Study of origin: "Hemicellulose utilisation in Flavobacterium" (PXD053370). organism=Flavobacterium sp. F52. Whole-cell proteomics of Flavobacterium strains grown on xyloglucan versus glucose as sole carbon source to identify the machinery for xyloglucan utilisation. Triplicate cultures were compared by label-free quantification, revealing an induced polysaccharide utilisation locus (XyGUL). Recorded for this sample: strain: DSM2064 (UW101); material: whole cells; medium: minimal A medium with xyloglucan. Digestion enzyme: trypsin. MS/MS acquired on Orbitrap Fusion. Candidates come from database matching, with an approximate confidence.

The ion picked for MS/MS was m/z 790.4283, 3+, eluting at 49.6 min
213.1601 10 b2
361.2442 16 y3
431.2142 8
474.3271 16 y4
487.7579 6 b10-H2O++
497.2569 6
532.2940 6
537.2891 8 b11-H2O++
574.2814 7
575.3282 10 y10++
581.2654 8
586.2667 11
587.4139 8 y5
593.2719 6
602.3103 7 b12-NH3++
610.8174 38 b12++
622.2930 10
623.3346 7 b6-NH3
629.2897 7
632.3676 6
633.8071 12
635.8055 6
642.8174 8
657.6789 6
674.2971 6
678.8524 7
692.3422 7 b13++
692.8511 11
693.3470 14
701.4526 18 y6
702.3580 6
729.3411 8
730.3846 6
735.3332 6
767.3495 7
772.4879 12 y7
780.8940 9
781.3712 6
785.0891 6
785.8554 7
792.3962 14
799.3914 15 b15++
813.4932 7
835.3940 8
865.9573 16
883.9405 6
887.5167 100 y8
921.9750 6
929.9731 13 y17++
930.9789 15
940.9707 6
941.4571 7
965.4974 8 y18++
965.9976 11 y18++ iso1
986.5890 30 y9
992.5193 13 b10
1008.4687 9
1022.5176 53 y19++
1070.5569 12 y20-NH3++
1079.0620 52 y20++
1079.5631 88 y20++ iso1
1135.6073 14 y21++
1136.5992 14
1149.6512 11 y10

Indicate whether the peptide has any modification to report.
None to report.

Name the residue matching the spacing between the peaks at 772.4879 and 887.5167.
A gap of 115.0288 fits aspartate (D), residue mass 115.0269.

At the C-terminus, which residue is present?
It is lysine (K).

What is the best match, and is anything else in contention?
VLINAEGHGTVEYVDANIITIK
Certainty: 0.99

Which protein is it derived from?
DNA-directed RNA polymerase subunit beta (rpoB, A0A444W1D3, Flavobacterium anhuiense), residues 676 to 697.

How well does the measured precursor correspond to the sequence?
With a calculated m/z of 790.4286, the error comes to -0.3 ppm.